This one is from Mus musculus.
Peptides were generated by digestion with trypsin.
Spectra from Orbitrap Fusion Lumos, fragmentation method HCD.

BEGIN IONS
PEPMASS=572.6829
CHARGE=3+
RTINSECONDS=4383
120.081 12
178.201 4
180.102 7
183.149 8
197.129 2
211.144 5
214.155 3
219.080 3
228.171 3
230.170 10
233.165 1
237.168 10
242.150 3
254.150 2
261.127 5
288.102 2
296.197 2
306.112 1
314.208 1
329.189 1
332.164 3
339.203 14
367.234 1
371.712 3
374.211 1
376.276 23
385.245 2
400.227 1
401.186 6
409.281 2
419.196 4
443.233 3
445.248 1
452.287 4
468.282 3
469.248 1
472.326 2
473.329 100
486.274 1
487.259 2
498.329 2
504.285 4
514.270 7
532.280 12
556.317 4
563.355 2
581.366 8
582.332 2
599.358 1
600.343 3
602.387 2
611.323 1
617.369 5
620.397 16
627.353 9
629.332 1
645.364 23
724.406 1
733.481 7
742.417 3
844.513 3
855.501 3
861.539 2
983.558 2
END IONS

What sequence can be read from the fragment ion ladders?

The uncharged mass of the precursor at m/z 572.6829 (3+) is 1715.027 Da.

The y-ion series, read from the C-terminus, with a start of 19.018 (water plus a proton):
y1 376.276: +357.258 = K(+229.16)
y2 473.329: +97.053 = P
y3 620.397: +147.068 = F
y4 733.481: +113.084 = L/I
y5 861.539: +128.058 = Q
Taking the last y ion from MH+ leaves 854.50 = a gap (residues unknown)

b ions read from the N-terminal end; the starting point is a proton (1.007):
b2 261.127: +260.120 = possibly L/I + M(+15.99), or P + Y
b3 332.164: +71.037 = A
b4 419.196: +87.032 = S
b5 532.280: +113.084 = L/I
b6 645.364: +113.084 = L/I
b7 742.417: +97.053 = P
b8 855.501: +113.084 = L/I
b9 983.558: +128.057 = Q

Result: [260.120 Da]ASLLPLQLFPK[+229.1629], incomplete where a mass is shown. Mass does not tell L from I, so L stands for either.

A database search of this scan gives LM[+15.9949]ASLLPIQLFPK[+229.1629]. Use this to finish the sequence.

The gap of 260.120 is LM[+15.9949], calculated 260.119.
The whole peptide comes to 1715.026 Da, against 1715.027 measured.

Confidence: near certain, 99%
Annotated peaks: 376.276 is y1 | 473.329 is y2 | 237.168 is y2^2 | 620.397 is y3 | 733.481 is y4 | 861.539 is y5 | 261.127 is b2 | 332.164 is b3 | 419.196 is b4 | 532.280 is b5 | 645.364 is b6 | 742.417 is b7 | 855.501 is b8 | 983.558 is b9 | 602.387 is y3-18 | 844.513 is y5-17 | 197.129 is b2-64 | 401.186 is b4-18 | 468.282 is b5-64 | 514.270 is b5-18 | 581.366 is b6-64 | 627.353 is b6-18 | 724.406 is b7-18 | 504.285 is a5 | 617.369 is a6 | 183.149 is internal LP-28 | 211.144 is internal LP | 214.155 is internal IQ-28 | 219.080 is internal M[+15.9949]A | 242.150 is internal IQ | 288.102 is internal M[+15.9949]AS-18 | 296.197 is internal SLL-18 | 306.112 is internal M[+15.9949]AS | 314.208 is internal SLL | 339.203 is internal PIQ | 385.245 is internal ASLL | 452.287 is internal LPIQ | 486.274 is internal QLFP | 599.358 is internal PIQLF | 120.081 is Imm-F | 230.170 is cleaved tag